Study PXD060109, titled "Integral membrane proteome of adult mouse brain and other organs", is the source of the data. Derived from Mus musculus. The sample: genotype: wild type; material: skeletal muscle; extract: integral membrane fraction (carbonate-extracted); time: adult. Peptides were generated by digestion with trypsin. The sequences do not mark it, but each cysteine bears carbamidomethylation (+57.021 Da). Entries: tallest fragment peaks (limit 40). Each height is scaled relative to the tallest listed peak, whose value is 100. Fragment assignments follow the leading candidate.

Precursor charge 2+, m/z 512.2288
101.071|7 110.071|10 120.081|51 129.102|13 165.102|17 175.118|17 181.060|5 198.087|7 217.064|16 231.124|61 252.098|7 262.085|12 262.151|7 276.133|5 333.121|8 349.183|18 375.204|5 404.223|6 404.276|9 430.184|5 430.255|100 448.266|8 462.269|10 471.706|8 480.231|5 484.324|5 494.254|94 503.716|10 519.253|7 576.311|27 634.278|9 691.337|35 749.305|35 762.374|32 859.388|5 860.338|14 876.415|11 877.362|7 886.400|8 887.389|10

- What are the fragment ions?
  175.118 y1 | 262.151 y2 | 349.183 y3 | 462.269 y4 | 576.311 y5 | 691.337 y6 | 762.374 y7 | 876.415 y8 | 262.085 b2 | 333.121 b3 | 859.388 y8-NH3 | 198.087 b2-CH4SO | 480.231 p-CH4SO²⁺ | 503.716 p-NH3²⁺

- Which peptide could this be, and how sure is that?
  M(+15.99)NADNLSSR
Posterior probability: 99%
Probably co-isolated: FQDDDQTR, charge 2, m/z 512.72; its peaks: 276.133 b2 | 404.223 y3 | 519.253 y4 | 634.278 y5 | 749.305 y6 | 877.362 y7